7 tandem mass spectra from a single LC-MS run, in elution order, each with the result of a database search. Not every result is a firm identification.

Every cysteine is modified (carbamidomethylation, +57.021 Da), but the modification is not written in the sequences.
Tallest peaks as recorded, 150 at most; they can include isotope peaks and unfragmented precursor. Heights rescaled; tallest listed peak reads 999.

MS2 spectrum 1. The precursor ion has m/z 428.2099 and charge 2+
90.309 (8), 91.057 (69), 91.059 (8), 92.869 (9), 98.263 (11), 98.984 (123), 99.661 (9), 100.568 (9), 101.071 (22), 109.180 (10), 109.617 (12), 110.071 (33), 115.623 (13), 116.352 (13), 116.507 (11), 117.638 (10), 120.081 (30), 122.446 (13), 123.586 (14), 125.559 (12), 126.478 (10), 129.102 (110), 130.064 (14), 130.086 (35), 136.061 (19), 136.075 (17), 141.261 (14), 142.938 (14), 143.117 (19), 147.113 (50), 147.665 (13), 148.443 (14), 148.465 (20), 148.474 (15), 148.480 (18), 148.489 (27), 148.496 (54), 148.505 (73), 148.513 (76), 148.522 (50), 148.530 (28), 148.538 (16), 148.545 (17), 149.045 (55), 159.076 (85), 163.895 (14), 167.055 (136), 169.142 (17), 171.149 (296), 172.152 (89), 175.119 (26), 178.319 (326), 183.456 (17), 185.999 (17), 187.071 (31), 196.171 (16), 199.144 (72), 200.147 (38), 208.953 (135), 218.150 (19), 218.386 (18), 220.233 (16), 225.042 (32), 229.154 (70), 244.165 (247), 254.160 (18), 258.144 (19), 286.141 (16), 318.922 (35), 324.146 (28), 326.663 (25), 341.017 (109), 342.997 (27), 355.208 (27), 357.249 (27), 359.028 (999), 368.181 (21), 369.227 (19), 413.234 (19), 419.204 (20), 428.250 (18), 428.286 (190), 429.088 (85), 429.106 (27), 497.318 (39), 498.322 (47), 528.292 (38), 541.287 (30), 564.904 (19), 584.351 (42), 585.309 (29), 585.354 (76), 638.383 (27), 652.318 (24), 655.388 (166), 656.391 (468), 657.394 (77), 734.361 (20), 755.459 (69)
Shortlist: no reliable match
Neutral mass: 854.405 Da

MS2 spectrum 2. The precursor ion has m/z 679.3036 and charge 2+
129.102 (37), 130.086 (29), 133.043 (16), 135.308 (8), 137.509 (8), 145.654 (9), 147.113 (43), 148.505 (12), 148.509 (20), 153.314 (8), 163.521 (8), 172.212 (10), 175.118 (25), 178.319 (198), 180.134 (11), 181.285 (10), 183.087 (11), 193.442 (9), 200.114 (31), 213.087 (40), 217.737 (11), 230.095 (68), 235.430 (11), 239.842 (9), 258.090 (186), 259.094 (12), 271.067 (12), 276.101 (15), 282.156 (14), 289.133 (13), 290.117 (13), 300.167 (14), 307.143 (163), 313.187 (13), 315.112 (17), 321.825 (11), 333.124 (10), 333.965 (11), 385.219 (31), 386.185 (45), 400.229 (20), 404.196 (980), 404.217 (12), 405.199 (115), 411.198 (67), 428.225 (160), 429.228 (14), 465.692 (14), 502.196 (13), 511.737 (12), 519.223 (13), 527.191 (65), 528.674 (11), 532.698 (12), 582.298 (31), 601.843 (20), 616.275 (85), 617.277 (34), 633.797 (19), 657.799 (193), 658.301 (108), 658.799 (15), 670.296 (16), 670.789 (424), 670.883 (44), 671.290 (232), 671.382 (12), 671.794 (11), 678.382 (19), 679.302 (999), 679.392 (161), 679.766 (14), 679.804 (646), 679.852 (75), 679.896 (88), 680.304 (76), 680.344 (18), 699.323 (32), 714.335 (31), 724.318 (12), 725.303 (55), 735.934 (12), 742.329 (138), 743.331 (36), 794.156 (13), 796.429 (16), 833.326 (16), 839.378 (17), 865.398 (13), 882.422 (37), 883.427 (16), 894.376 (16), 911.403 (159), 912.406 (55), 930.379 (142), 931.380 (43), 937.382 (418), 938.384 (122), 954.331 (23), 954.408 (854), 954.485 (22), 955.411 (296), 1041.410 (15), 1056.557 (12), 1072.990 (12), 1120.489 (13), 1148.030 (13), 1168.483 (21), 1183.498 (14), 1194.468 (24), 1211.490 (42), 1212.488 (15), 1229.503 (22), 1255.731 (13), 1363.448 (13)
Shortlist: unknown
Neutral mass: 1356.593 Da

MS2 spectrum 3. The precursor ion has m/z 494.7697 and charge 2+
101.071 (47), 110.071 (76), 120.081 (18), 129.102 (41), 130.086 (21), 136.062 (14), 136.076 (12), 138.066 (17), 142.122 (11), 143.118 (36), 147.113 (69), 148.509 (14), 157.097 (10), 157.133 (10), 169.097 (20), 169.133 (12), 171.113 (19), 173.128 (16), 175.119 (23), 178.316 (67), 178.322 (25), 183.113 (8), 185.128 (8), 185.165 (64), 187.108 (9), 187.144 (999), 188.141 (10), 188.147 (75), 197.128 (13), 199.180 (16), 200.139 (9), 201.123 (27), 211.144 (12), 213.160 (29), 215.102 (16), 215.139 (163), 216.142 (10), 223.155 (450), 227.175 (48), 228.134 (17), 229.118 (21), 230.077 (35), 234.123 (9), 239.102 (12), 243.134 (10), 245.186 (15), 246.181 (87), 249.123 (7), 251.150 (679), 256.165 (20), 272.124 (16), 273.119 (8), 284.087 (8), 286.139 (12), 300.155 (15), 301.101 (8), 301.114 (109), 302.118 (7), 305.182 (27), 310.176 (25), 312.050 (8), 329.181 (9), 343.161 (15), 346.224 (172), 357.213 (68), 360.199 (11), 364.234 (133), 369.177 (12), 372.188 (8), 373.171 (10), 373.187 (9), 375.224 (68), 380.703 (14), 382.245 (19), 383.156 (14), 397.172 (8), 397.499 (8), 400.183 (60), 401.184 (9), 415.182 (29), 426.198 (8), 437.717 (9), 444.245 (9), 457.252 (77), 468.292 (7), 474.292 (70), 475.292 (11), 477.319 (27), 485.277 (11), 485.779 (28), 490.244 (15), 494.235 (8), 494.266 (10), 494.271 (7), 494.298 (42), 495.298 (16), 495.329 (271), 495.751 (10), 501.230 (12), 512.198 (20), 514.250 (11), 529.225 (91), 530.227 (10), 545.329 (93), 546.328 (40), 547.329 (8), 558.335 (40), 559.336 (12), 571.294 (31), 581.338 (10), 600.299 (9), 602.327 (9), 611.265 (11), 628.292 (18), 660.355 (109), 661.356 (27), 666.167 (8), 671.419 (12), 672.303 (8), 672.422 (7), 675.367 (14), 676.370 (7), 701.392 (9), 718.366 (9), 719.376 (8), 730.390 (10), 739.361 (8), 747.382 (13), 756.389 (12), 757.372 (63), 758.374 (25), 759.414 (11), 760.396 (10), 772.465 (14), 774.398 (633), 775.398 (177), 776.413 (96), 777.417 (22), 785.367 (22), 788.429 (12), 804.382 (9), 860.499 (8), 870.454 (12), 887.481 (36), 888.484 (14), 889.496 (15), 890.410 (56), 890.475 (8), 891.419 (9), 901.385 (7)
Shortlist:
* VAASGEVEVK 90%
PTMs: none | Neutral mass: 987.525 Da
Peak identities: y1 = 147.113, y2 = 246.181, y3 = 375.224, y4 = 474.292, y6 = 660.355, y7 = 747.382, b2 = 171.113, b4 = 329.181, y1-18 = 129.102, y1-17 = 130.086, y3-18 = 357.213, a2 = 143.118, y4 13C = 475.292, y6 13C = 661.356
Looks chimeric with: VLTEAAVTGK, 2+, precursor 494.79. Ions: b2 = 213.160, y3 = 305.182, y6 = 546.328, y7 = 675.367, y8 = 776.413, y9 = 889.496

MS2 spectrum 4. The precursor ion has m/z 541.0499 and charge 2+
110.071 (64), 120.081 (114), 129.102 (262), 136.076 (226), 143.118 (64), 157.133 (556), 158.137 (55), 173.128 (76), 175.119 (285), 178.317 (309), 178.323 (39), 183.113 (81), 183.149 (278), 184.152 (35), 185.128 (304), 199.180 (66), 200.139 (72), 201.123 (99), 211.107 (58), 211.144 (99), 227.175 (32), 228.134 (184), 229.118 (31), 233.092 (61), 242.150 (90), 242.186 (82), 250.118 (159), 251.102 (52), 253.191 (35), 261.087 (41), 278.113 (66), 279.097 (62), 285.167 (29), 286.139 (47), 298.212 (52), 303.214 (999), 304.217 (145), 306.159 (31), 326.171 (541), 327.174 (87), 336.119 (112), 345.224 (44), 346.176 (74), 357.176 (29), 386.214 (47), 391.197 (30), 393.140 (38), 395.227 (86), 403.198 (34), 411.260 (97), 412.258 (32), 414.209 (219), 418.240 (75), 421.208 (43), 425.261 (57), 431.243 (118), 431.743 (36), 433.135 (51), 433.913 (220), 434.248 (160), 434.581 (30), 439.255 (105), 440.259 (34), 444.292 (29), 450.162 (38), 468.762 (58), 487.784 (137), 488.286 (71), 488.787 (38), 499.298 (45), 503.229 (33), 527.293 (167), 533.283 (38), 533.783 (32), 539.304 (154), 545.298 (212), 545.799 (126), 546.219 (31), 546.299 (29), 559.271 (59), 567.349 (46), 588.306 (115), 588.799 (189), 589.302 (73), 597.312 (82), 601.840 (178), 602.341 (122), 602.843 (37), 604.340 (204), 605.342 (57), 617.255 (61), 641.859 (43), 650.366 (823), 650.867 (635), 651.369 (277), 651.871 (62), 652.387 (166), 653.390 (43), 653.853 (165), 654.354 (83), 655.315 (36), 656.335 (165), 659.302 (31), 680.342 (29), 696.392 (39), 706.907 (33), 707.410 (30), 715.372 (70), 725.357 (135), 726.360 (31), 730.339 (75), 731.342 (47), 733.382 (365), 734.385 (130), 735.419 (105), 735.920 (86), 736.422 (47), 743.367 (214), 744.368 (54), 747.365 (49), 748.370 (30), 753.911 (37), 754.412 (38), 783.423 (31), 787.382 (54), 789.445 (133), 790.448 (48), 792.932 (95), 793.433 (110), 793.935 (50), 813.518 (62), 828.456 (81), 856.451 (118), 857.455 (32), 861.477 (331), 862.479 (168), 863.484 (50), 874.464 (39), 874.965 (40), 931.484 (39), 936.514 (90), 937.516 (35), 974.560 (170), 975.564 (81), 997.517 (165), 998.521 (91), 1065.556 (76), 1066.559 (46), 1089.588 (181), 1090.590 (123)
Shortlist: none found
Neutral mass: 1080.085 Da
Several fragments fit a peptide of similar m/z: RQELESLLQEFHINHIR, 4+, precursor 541.29. Ions: y1 = 175.119, b2 = 285.167, b3 = 414.209, y3 = 425.261, b4 = 527.293, y4 = 539.304, y5 = 652.387, b5 = 656.335, b6 = 743.367, y6 = 789.445, b7 = 856.451, y7 = 936.514, y8 = 1065.556

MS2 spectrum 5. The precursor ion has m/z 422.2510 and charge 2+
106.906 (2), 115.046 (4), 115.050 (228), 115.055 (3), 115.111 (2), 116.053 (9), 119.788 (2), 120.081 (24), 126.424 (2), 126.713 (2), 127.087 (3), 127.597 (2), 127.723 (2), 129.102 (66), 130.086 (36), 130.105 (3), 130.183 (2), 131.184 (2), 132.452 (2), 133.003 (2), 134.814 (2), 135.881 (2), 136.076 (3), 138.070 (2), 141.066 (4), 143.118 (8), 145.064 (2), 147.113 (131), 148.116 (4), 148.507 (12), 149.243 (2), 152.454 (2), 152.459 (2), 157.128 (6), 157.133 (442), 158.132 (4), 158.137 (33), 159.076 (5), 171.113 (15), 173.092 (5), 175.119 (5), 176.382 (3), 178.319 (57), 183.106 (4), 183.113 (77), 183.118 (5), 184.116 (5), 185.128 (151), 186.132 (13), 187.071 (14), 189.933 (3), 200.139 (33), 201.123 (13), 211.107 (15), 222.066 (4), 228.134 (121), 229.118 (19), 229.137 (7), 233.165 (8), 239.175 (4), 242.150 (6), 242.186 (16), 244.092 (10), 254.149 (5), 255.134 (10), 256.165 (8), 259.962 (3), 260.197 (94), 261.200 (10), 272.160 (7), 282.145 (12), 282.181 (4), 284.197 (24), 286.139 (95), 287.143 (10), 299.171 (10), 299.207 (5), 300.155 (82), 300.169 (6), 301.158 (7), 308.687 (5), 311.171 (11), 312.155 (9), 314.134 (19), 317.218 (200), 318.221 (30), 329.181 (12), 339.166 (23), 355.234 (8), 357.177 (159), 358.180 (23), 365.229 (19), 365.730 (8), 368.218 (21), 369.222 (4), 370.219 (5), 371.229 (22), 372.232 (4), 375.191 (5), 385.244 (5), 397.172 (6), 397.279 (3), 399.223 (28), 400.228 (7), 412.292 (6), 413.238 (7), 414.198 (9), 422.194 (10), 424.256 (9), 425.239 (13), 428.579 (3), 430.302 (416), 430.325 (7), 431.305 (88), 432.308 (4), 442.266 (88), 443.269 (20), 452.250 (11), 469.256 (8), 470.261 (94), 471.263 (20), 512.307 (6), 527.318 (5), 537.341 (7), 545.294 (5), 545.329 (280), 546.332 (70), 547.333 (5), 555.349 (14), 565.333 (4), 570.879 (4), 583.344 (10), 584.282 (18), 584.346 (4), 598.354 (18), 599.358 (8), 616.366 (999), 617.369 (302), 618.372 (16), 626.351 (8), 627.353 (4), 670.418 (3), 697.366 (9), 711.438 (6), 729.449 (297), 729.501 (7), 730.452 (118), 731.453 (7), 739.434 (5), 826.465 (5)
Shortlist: no peptide assigned
Neutral mass: 842.487 Da

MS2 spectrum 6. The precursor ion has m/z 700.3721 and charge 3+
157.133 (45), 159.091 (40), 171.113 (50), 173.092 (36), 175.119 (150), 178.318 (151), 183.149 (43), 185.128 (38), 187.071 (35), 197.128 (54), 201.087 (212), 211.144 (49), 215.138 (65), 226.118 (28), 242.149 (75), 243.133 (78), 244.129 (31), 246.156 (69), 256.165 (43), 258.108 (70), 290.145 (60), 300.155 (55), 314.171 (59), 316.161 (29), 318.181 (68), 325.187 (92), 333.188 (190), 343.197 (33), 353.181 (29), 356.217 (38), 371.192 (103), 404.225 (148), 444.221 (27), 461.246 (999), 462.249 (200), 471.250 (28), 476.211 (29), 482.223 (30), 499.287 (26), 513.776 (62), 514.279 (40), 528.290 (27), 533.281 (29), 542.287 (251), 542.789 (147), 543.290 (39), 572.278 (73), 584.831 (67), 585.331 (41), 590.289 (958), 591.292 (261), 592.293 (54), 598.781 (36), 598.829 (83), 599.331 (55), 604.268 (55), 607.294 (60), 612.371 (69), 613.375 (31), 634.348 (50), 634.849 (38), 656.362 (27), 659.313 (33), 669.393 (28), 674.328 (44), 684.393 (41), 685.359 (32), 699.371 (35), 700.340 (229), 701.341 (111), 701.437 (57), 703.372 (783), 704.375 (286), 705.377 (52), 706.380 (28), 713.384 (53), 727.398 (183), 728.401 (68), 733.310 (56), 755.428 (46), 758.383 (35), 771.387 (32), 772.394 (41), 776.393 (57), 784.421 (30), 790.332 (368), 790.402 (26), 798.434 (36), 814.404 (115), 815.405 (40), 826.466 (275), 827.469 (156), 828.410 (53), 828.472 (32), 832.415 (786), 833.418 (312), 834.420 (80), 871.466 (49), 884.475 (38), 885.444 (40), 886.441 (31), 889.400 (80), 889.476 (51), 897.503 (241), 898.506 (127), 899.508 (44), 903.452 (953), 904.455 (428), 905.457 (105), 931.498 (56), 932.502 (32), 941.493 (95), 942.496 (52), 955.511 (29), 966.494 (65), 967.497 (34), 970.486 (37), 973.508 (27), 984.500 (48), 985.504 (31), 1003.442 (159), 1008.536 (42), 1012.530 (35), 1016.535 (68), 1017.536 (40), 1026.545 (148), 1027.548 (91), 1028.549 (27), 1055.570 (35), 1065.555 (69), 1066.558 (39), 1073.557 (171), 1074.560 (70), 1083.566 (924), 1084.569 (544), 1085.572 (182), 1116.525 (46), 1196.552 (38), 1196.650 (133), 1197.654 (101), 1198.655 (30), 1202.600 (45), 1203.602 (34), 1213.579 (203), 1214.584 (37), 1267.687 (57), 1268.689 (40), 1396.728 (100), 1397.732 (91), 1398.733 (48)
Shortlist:
* AALDKLDVAEGLAELEGASAR 98%
PTMs: none | Neutral mass: 2098.094 Da
Peak identities: y1 = 175.119, y2 = 246.156, y3 = 333.188, y4 = 404.225, y5 = 461.246, y6 = 590.289, y7 = 703.372, y8 = 832.415, y9 = 903.452, y10 = 1016.535, y11 = 1073.557, y12 = 1202.600, b3 = 256.165, b4 = 371.192, b5 = 499.287, b6 = 612.371, b7 = 727.398, b8 = 826.466, b9 = 897.503, b10 = 1026.545, b10^2 = 513.776, b11 = 1083.566, b11^2 = 542.287, b12 = 1196.650, b12^2 = 598.829, b13 = 1267.687, b13^2 = 634.348, b14 = 1396.728, y3-17 = 316.161, y5-17 = 444.221, y6-18 = 572.278, y7-18 = 685.359, y8-18 = 814.404, y9-18 = 885.444, b4-18 = 353.181, b10-18 = 1008.536, b11-18 = 1065.555, b11-18^2 = 533.281, a4 = 343.197, a11 = 1055.570, int(AL-28) = 157.133, int(VA) = 171.113, int(AE-28) = 173.092, int(AL) = 185.128, int(EG) = 187.071, int(AE) = 201.087, int(EL-28) = 215.138, int(GLA) = 242.149, int(EL) = 243.133, int(DK) = 244.129, int(AEG) = 258.108, int(ALD) = 300.155, int(LAE) = 314.171, y5 13C = 462.249, b10^2 13C = 514.279, b11^2 13C = 542.789, b11^2 13C2 = 543.290, y6 13C = 591.292, y6 13C2 = 592.293, b12^2 13C = 599.331, b6 13C = 613.375, b13^2 13C = 634.849, y7 13C = 704.375, y7 13C2 = 705.377, y7 13C3 = 706.380, b7 13C = 728.401, y8-18 13C = 815.405, b8 13C = 827.469, b8 13C2 = 828.472, y8 13C = 833.418, y8 13C2 = 834.420, y9-18 13C = 886.441, b9 13C = 898.506, b9 13C2 = 899.508, y9 13C = 904.455, y9 13C2 = 905.457, y10 13C = 1017.536, b10 13C = 1027.548, b10 13C2 = 1028.549, b11-18 13C = 1066.558, y11 13C = 1074.560, b11 13C = 1084.569, b11 13C2 = 1085.572, b12 13C = 1197.654, b12 13C2 = 1198.655, y12 13C = 1203.602, b13 13C = 1268.689, b14 13C = 1397.732, b14 13C2 = 1398.733
Looks chimeric with: VSAGSVFGALPLNVGEQADDR, 3+, precursor 701.36. Ions: y2 = 290.145, y4 = 476.211, y5 = 604.268, y6 = 733.310, b9 = 776.393, y7 = 790.332, y8 = 889.400, b10 = 889.476, y9 = 1003.442, y10 = 1116.525, y11 = 1213.579

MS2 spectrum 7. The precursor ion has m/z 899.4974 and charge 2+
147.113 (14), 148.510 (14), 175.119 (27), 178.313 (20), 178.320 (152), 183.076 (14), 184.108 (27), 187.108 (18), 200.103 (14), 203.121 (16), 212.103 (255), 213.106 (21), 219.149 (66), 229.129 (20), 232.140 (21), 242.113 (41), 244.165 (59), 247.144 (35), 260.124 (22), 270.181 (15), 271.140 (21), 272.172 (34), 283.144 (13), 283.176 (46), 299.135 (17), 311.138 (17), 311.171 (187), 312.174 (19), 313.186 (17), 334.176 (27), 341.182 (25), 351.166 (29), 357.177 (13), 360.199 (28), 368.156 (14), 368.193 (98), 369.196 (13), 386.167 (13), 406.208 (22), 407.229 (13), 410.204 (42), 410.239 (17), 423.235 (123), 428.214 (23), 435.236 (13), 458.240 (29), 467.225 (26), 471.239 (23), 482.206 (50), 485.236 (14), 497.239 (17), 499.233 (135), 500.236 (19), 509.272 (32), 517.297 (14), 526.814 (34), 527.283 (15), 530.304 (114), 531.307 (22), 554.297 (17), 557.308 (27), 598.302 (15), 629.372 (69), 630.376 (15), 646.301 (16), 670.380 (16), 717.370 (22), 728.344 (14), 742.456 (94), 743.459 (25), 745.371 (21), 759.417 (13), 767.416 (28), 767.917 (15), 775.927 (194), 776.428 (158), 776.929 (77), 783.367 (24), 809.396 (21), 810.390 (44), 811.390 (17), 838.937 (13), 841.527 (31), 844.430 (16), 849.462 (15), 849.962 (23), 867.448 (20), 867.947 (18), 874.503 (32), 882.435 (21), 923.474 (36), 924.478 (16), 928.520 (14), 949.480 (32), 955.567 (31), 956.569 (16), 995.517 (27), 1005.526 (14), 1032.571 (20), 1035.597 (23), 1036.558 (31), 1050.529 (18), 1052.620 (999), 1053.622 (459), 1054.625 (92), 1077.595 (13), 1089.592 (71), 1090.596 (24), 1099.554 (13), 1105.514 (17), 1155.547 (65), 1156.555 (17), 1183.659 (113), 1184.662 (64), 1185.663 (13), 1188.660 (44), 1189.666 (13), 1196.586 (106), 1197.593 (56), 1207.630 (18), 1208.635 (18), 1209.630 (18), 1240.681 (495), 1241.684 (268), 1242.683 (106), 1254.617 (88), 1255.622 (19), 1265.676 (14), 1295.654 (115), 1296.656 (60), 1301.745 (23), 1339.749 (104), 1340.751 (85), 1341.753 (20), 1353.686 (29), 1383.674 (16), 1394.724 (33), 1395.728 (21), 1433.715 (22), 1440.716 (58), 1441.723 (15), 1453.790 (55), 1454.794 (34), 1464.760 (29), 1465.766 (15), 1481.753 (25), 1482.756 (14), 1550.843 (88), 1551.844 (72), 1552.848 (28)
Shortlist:
* VFPNVGMPNVLVGLQGR at M+1 90%
PTMs: none | Neutral mass: 1796.980 Da (M+1 peak)
Peak identities: y1 = 175.119, y2 = 232.140, y3 = 360.199, y5 = 530.304, y6 = 629.372, y7 = 742.456, y8 = 841.527, y9 = 955.567, y10 = 1052.620, y10^2 = 526.814, y11 = 1183.659, y12 = 1240.681, y13 = 1339.749, y13^2 = 670.380, y14 = 1453.790, y15 = 1550.843, y15^2 = 775.927, y16^2 = 849.462, b2 = 247.144, b4 = 458.240, b5 = 557.308, b7 = 745.371, y10-17 = 1035.597, y15-17^2 = 767.416, b7-17 = 728.344, a2 = 219.149, a7 = 717.370, int(PN-28) = 184.108, int(PN) = 212.103, int(LVG) = 270.181, int(NVG) = 271.140, int(PNV) = 311.171, int(PNVG) = 368.193, int(PNVGM) = 499.233, int(PN) 13C = 213.106, int(PNV) 13C = 312.174, int(PNVG) 13C = 369.196, int(PNVGM) 13C = 500.236, y5 13C = 531.307, y6 13C = 630.376, y7 13C = 743.459, y15-17^2 13C = 767.917, y15^2 13C = 776.428, y15^2 13C2 = 776.929, y16^2 13C = 849.962, y9 13C = 956.569, y10 13C = 1053.622, y10 13C2 = 1054.625, y11 13C = 1184.662, y11 13C2 = 1185.663, y12 13C = 1241.684, y12 13C2 = 1242.683, y13 13C = 1340.751, y13 13C2 = 1341.753, y14 13C = 1454.794, y15 13C = 1551.844, y15 13C2 = 1552.848

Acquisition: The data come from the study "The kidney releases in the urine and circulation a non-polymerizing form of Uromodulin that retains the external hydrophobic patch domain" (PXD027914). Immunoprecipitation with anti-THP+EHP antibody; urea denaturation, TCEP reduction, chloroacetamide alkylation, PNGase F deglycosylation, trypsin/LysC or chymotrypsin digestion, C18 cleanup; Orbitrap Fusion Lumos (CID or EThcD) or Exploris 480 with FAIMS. Sample details: organism: Homo sapiens; method: Orbitrap Fusion Lumos, trypsin digest, EThcD. Digestion of the proteins employed trypsin. Fragmentation | HCD.